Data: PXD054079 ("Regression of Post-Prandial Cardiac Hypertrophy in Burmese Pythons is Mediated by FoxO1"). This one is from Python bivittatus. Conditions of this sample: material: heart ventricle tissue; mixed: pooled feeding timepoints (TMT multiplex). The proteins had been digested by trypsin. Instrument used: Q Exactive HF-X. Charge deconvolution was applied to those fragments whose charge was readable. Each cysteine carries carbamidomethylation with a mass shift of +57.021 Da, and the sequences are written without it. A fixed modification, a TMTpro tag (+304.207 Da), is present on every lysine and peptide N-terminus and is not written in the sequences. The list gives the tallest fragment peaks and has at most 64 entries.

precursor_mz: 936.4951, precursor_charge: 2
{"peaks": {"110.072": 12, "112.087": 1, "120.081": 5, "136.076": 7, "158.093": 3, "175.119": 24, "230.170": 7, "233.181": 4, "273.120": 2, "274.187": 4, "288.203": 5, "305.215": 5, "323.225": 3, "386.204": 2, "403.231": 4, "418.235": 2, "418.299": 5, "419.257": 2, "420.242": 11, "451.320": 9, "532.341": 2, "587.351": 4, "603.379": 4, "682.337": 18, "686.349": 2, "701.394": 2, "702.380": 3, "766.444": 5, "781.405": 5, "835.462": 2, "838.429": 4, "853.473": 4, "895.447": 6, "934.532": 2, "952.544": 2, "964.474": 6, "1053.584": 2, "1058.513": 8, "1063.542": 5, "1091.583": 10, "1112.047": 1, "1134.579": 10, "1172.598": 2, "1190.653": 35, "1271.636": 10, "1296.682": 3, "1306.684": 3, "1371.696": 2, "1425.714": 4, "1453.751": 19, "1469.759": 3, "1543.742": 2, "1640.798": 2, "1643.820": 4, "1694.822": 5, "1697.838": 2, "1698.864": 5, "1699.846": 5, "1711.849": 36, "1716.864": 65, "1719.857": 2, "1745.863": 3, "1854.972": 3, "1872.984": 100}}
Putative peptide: DFN(deam)VGGYIQAVLDR
Probability correct: 0.98
Monoisotopic mass: 1870.9750 Da | Error: +0.4 ppm | Intensity explained: 29% | Bond coverage: 9 of 13 | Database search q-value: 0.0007 | Precursor neutral mass: 1870.976 Da
Marked peaks: y1 = 175.119, y3 = 403.231, y6 = 701.394, y10 = 1091.583, y11 = 1190.653, b1 = 420.242, b3 = 682.337, b4 = 781.405, b5 = 838.429, b6 = 895.447, b7 = 1058.513, b11 = 1469.759, y1-17 = 158.093, y2-17 = 273.120, y3-17 = 386.204, R-17 immonium = 112.087, F immonium = 120.081, Y immonium = 136.076, cleaved tag = 305.215